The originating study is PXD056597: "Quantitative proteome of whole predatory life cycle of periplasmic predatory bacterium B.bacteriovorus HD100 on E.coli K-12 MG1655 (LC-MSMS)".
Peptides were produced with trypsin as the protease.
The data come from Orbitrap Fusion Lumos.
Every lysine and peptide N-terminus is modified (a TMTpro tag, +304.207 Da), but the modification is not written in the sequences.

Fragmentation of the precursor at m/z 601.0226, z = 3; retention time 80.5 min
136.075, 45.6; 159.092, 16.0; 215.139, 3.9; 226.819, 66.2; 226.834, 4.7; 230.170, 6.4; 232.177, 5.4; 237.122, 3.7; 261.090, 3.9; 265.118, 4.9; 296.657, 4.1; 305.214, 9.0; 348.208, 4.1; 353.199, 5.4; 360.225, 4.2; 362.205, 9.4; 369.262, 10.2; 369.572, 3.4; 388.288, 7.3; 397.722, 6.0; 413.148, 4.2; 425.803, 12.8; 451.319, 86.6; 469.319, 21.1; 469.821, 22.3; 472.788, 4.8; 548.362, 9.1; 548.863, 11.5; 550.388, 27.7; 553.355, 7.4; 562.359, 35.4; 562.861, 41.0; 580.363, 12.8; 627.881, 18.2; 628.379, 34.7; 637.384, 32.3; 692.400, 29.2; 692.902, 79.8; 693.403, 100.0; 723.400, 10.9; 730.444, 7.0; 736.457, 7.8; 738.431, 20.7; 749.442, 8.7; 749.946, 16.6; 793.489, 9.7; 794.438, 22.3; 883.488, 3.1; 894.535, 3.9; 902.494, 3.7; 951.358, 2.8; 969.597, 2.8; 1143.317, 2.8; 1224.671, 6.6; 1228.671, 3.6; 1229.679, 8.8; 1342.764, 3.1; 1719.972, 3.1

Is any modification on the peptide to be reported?
The answer is yes: oxidation on M2.

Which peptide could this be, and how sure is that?
#1 AM(+15.99)SLAITGWVK (prob. 0.99)

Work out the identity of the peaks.
y1 451.319
y2 550.388
y4 793.489
y5 894.535
b4 723.400
b5 794.438
y3-NH3++ 360.225
b5-CH4SO 730.444
immonium W 159.092
cleaved tag 305.214

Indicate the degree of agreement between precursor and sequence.
Theory gives m/z 601.0228; the error is then -0.3 ppm.

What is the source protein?
Transporter (Bd2546, Q6MK65), residues 213 to 223.

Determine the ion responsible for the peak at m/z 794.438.
The m/z 794.438 peak is b5, meaning the first 5 residues (AMSLA), charge 1+.